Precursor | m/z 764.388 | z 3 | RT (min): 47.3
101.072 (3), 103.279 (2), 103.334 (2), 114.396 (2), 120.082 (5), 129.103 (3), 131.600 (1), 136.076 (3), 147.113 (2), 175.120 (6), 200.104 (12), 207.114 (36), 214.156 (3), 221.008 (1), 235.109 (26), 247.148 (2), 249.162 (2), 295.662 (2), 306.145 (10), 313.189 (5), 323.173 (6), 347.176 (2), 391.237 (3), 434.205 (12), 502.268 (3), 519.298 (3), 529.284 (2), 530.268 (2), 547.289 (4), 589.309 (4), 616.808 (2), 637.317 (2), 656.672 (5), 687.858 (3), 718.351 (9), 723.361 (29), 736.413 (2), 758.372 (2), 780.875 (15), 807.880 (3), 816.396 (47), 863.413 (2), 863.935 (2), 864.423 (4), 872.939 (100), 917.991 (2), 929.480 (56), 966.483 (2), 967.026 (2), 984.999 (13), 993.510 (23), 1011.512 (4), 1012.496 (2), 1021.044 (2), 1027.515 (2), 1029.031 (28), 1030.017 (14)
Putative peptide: SFAQILADATNGRIDEWVER
How sure: 99%
Mods: none | Theoretical neutral mass: 2290.1342 Da | Matched intensity: 84% | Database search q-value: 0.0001 | From protein: DNA helicase HerA, contains HAS-barrel and ATPase domains (SAMN02745219_03189, A0A1M6LMF1) | Order not fixed by the main ion series: S1-F2, A9-T10, N11-D15, W17-E19
Fragment assignments: 101.07: imm. Q, 120.08: imm. F, 175.12: y1, 200.10: int AQ, 207.11: a2, 235.11: b2, 306.15: b3, 313.19: int AQI, 434.21: b4, 519.30: a5, 529.28: b5-H2O, 530.27: b5-NH3, 547.29: b5, 589.31: y4, 637.32: y10++, 718.35: y5, 723.36: y12++, 780.88: y13++, 807.88: y14-NH3++, 816.40: y14++, 863.94: y15-H2O++, 864.42: y15-NH3++, 872.94: y15++, 929.48: y16++, 985.00: y17-NH3++, 993.51: y17++, 1029.03: y18++

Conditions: Sample source (organism): Desulfofundulus sp. TPOSR. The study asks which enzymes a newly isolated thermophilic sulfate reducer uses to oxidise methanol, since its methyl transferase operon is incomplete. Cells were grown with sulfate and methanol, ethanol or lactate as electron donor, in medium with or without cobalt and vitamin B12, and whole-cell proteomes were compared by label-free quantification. Conditions of this sample: strain: TPOSR (DSM 110707); genome: GCF_011393055.1; material: cells; treatment: lactate (20 mM) as electron donor; time: mid-exponential phase. Peptides were produced with trypsin as the protease. How were the spectra acquired? On Orbitrap Exploris 480, using HCD.